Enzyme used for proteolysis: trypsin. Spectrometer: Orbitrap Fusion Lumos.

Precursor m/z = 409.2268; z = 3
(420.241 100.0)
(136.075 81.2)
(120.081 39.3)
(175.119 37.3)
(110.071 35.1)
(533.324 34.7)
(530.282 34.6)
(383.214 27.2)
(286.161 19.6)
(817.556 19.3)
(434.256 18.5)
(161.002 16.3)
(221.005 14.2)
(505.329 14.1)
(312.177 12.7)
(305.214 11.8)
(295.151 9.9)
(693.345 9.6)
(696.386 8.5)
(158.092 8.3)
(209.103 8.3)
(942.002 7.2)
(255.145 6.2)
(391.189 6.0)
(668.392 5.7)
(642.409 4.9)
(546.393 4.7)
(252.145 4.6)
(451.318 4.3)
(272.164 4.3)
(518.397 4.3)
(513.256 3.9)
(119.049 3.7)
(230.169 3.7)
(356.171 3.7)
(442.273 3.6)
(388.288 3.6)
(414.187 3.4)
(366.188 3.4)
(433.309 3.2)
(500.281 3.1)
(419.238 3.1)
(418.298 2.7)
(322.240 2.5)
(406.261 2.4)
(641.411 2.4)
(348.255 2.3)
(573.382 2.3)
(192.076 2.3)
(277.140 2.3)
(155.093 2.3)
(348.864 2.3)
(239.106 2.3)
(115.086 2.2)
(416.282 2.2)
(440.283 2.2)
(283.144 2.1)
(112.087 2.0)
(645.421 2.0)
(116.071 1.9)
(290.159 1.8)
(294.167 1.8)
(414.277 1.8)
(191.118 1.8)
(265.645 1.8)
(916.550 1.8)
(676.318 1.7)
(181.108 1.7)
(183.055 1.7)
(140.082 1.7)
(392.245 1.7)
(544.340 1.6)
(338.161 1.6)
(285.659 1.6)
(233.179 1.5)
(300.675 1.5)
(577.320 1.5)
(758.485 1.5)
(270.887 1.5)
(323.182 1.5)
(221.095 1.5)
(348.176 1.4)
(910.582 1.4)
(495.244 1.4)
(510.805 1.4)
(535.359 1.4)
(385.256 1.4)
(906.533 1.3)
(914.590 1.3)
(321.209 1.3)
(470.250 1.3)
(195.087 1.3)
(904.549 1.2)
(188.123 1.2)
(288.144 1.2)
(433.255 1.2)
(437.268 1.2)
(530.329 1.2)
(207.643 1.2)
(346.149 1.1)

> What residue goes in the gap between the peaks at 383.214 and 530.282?
The gap equals 147.068 and corresponds to phenylalanine (F), which has a residue mass of 147.068.

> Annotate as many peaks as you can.
110.071: Imm-H
112.087: Imm-R-17
120.081: Imm-F
136.075: Imm-Y
158.092: y1-17
175.119: y1
181.108: int(AH-28)
209.103: int(AH)
265.645: y4^2+
294.167: y2-18
295.151: y2-17
305.214: cleaved tag
312.177: y2
356.171: int(FAH)
366.188: y3-17
383.214: y3
392.245: a1
420.241: b1
505.329: a2
513.256: y4-17
530.282: y4
533.324: b2
668.392: a3
676.318: y5-17
693.345: y5
696.386: b3

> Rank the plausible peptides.
#1 (+304.21)-DIYFAHR 0.99

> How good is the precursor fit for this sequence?
Using the theoretical m/z of 409.2265, one obtains an error of +0.8 ppm.

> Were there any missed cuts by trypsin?
It has none.

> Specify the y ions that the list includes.
y1, y2, y3, y4 and y5.

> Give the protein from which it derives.
Sphingomyelin phosphodiesterase 2 (Smpd2, O70572), residues 146 to 152.